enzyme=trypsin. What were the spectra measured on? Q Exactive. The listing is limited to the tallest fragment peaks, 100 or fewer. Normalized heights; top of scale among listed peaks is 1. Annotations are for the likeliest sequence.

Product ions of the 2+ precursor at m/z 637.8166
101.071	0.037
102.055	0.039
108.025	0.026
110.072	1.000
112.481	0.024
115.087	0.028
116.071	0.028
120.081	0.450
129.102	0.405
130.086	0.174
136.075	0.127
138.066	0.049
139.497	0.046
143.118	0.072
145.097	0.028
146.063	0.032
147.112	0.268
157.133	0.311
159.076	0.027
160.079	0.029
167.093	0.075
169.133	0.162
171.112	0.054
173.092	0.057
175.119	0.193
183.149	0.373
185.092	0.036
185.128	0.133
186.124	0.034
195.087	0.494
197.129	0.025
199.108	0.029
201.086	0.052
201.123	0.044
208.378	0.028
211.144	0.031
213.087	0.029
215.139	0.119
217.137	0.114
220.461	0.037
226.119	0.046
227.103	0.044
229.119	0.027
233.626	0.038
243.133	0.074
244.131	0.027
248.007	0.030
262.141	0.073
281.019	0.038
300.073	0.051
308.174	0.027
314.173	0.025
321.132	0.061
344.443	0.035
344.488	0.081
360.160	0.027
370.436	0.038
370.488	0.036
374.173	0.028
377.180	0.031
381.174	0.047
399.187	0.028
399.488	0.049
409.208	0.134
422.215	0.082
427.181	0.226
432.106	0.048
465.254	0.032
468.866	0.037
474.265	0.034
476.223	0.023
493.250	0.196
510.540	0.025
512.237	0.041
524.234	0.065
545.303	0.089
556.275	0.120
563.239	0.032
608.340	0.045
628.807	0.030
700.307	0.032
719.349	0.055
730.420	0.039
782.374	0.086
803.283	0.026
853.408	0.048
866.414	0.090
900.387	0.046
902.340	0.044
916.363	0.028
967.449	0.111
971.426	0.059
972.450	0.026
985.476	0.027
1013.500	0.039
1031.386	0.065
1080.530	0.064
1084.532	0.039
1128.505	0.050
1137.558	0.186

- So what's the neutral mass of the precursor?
  1273.619 Da, where the mass equals 2 times (m/z − 1.00728).

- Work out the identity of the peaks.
  imm(E) at 102.055 | imm(H) at 110.072 | imm(F) at 120.081 | y1-18 at 129.102 | y1-17 at 130.086 | int GI-28 at 143.118 | y1 at 147.112 | a2 at 167.093 | int GI at 171.112 | b2 at 195.087 | int PE-28 at 199.108 | int PE at 227.103 | y2-18 at 244.131 | y2 at 262.141 | b3 at 308.174 | int PEF at 374.173 | y3 at 409.208 | b4 at 422.215 | a5 at 465.254 | b5-17 at 476.223 | b5 at 493.250 | y4 at 556.275 | p-18^2 at 628.807 | b7 at 719.349 | y6 at 782.374 | y7 at 853.408 | b8 at 866.414 | y8 at 967.449 | y9 at 1080.530 | b10 at 1128.505 | y10 at 1137.558

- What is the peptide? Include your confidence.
  HGINAPEFFDK [90%]

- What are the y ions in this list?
  y1, y2, y3, y4, y6, y7, y8, y9 and y10.

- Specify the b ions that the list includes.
  b2, b3, b4, b5, b7, b8 and b10.

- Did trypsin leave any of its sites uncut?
  None were missed.

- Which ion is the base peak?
  It is imm(H) at m/z 110.072: the immonium ion of histidine.